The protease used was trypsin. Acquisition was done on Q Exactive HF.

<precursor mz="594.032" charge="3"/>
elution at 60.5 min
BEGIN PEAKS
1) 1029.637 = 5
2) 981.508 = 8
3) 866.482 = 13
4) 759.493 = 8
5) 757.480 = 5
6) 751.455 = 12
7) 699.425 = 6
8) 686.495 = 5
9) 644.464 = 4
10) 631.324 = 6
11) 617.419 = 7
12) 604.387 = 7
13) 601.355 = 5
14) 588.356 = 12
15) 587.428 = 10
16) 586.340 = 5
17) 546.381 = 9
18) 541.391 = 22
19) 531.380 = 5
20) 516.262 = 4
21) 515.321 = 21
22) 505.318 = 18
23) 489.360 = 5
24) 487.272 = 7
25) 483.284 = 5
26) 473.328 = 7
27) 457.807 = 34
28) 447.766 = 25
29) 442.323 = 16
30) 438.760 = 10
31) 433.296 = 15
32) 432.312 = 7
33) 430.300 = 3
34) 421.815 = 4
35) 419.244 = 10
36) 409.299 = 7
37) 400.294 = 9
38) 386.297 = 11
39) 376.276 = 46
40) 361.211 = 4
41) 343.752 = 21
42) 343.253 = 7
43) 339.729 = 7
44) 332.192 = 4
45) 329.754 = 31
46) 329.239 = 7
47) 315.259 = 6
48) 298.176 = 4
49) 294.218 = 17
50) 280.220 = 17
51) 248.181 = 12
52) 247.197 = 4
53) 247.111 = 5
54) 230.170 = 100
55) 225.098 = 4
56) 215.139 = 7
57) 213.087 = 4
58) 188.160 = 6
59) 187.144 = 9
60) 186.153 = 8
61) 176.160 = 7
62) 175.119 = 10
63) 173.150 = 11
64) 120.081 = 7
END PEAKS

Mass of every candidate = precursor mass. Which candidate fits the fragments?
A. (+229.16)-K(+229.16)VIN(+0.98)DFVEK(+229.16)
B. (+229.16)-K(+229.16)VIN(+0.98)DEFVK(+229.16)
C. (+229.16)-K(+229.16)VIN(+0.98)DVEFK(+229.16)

A fits best. Matched b and y ions by option: 14 for A, 12 for B and 12 for C.

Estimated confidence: confident, 99%
Fragment assignments: 230.170: intact tag, 376.276: y(1), 457.807: b(4)(2+), 343.752: b(2)(2+), 515.321: b(5)(2+), 505.318: y(2), 294.218: b(1)(2+), 866.482: y(5), 588.356: precursor-17(3+), 751.455: y(4), 587.428: b(1), 400.294: b(3)(2+), 981.508: y(6), 120.081: immonium F, 604.387: y(3), 686.495: b(2), 1029.637: b(5)